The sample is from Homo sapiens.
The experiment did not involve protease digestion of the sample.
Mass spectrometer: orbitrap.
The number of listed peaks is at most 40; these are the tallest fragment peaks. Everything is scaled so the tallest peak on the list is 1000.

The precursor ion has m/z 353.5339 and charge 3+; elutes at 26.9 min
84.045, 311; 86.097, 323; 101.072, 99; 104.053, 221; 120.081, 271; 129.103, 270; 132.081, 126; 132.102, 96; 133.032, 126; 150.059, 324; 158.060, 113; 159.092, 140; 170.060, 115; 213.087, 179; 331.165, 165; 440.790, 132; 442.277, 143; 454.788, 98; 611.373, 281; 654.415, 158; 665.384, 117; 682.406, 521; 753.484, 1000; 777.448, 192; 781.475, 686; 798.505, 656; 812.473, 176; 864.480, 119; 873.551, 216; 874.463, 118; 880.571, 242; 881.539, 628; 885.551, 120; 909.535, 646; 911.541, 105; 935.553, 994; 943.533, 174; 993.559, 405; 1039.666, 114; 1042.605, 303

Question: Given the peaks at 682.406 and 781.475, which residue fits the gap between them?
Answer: Difference 99.069, in line with valine (V) (residue mass 99.068).

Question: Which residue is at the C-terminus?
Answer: Methionine, i.e. M.

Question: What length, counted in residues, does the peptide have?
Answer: 9 residues in total.

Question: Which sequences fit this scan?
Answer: ARVQRAVQM (strong)

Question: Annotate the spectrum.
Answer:
Q-NH3 immonium: 84.045
Q immonium: 101.072
M immonium: 104.053
y1: 150.059
b5: 611.373
a6: 654.415
b6-NH3: 665.384
b6: 682.406
a7: 753.484
b7: 781.475
a8: 881.539
b8: 909.535

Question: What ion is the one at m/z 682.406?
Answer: The identity of the m/z 682.406 peak is b6: the first 6 residues (ARVQRA), charge 1+.

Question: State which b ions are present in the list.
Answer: b5, b6, b7 and b8.

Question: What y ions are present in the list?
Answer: y1.